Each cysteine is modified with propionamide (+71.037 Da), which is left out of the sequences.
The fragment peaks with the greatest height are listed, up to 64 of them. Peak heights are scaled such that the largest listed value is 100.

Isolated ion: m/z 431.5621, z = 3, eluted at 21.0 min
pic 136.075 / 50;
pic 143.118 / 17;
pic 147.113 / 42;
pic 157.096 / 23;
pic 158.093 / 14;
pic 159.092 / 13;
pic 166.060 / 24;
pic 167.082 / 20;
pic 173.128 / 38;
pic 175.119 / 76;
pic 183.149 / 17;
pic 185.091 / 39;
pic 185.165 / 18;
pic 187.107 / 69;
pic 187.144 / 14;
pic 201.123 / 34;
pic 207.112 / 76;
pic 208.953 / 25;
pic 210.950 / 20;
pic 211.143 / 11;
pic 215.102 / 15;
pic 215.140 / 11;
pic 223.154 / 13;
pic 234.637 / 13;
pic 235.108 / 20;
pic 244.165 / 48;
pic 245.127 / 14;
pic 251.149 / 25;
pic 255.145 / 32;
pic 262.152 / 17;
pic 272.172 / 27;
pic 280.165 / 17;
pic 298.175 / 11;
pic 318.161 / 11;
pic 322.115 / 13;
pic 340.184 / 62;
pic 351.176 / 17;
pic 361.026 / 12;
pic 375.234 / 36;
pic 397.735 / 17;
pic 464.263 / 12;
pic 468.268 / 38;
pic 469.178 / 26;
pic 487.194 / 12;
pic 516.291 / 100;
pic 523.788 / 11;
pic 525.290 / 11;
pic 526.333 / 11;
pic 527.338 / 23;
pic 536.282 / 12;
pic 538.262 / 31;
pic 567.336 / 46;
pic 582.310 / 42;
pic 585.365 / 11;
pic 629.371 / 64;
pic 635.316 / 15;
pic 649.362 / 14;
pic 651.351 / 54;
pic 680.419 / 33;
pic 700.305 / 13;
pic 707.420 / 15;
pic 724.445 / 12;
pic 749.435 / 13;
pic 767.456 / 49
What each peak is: y1 +K 147.113 | y2 +P 244.165 | y6 707.420 | b1 +(fo)-H 166.060 | b4 +SSF 487.194 | b6 +VN 700.305 | b3-H2O 322.115 | b4-H2O 469.178
Possible sequences: {"(fo)-HSSFVNVHLPK": "35%", "anything else": "65%"}
Precursor neutral mass: 1291.664 Da

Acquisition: The enzyme used for digestion was trypsin. The mass spectrometer used was Orbitrap Exploris 240, with HCD as the fragmentation method.